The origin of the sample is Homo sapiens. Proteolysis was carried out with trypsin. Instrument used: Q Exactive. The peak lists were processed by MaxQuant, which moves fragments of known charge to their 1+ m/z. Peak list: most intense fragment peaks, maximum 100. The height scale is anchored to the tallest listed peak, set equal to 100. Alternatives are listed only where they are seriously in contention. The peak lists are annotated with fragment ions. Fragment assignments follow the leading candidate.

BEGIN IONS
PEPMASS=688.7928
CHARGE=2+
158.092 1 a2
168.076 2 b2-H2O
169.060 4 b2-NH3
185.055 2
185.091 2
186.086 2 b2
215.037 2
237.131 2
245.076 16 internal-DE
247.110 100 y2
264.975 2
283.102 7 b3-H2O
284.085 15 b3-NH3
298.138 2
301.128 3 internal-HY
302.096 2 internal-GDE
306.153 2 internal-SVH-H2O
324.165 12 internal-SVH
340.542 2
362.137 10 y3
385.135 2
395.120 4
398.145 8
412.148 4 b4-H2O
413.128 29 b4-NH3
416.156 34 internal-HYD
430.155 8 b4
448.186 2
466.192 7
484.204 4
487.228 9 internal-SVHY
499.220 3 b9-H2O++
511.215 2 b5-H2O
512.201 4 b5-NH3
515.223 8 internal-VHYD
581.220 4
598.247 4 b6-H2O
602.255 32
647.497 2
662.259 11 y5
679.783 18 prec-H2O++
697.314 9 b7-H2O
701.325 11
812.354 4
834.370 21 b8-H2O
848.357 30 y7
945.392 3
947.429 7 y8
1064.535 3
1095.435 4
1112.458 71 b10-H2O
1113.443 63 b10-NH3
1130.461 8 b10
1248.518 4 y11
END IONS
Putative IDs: {"QGDEVSVHYDPM": "very high"}
Modified residues: none
Elemental formula: C58H85N15O22S
Calculated mass: 1375.5714 Da
Precursor error: -0.3 ppm
Explained intensity: 84%
Species: Homo sapiens
Precursor neutral mass: 1375.571 Da
Residues whose order the peaks leave open: D3-E4, S6-V7, H8-Y9, P11-M12